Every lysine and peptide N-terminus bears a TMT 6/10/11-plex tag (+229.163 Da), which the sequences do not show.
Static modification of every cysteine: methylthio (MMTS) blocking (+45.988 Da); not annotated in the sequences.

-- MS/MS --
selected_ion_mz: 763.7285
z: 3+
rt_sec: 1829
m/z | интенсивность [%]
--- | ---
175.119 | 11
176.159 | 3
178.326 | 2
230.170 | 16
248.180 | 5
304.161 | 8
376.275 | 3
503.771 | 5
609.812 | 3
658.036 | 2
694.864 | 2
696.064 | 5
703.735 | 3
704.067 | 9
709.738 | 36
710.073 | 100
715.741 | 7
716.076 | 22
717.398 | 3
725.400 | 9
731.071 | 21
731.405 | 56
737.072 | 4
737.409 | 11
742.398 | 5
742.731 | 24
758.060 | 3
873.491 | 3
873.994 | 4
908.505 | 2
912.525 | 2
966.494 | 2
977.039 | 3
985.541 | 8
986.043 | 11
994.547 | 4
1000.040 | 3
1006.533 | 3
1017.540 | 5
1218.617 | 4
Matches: {"M[Oxidation]S[Phospho]KGLPDKSEEER": "90%"}
Formula: C85[13C]12H165N21[15N]3O34PS; Monoisotopic mass: 2288.1692 Da; Precursor mass error: -2.4 ppm; Bond coverage: 6 of 12; Source protein: Voltage-dependent L-type calcium channel subunit alpha-1S (Cacna1s, Q02789); Taxon: Mus musculus; Observed mass: 2288.164 Da; Order taken from the database: M1-S2, G4-L5, P6-D7, K8-E11
Fragment annotation: 175.12 -> y_1, 230.17 -> tag ion, 304.16 -> y_2, 503.77 -> y_6(2+), 609.81 -> y_8(2+), 694.86 -> y_10(2+), 731.07 -> precursor-H3PO4(3+), 742.40 -> precursor-CH4SO(3+), 758.06 -> precursor-NH3(3+), 873.49 -> y_11(2+), 873.99 -> y_11(2+) iso1, 1006.53 -> y_6, 1218.62 -> y_8

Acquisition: The sample is from Mus musculus. Experimental condition: strain: C57BL/6J; material: quadriceps muscle; extract: TiO2 phosphopeptide enrichment (acetyl-lysine flow-through); sex: female; mixed groups: young, aged, aged + Corylin, pooled reference. The proteins had been digested by trypsin. Instrument = Orbitrap Fusion Lumos.